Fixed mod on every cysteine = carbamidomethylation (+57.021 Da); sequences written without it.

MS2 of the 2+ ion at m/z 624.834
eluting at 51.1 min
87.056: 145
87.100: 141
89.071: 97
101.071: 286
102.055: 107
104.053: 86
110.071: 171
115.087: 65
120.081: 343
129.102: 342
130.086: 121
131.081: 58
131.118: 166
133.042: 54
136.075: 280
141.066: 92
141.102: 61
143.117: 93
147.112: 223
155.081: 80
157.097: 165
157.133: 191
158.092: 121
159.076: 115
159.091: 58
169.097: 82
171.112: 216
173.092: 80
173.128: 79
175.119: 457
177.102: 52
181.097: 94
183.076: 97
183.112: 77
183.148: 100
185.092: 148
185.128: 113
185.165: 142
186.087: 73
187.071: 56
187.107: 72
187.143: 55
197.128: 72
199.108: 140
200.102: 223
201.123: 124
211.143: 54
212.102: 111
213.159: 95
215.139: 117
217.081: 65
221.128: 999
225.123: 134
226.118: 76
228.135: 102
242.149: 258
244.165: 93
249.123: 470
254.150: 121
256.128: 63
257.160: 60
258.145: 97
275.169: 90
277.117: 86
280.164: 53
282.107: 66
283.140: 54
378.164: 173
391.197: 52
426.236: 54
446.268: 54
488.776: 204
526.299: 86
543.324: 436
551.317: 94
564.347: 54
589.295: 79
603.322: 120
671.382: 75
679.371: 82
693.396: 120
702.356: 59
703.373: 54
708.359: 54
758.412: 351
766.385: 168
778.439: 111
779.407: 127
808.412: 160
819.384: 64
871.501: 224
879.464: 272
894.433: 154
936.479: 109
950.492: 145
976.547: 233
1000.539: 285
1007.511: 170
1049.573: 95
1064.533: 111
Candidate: TFELSQPGTLR 0.99
PTMs: none | Formula: C55H89N15O18 | Monoisotopic mass: 1247.6510 Da | Matched intensity: 33% | Cleavages seen: 7 of 10 | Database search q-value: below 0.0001
Fragment matches: 101.07 -> immonium Q, 102.06 -> immonium E, 120.08 -> immonium F, 158.09 -> y1-NH3, 175.12 -> y1, 221.13 -> a2, 249.12 -> b2, 256.13 -> internal-PGT, 283.14 -> internal-QPG, 378.16 -> b3, 426.24 -> internal-LSQP, 446.27 -> y4, 526.30 -> y5-NH3, 543.32 -> y5, 671.38 -> y6, 758.41 -> y7, 871.50 -> y8, 1000.54 -> y9
Apparently also in the isolation window: ASIPTVQYLQK [z=2] - 147.11 -> y1, 159.08 -> b2, 275.17 -> y2, 551.32 -> y4, 679.37 -> y5, 778.44 -> y6, 976.55 -> y8

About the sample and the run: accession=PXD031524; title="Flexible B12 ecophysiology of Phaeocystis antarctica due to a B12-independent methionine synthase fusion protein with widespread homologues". The sample was taken from Phaeocystis antarctica. Digestion of the proteins employed trypsin. Source instrument: Q Exactive.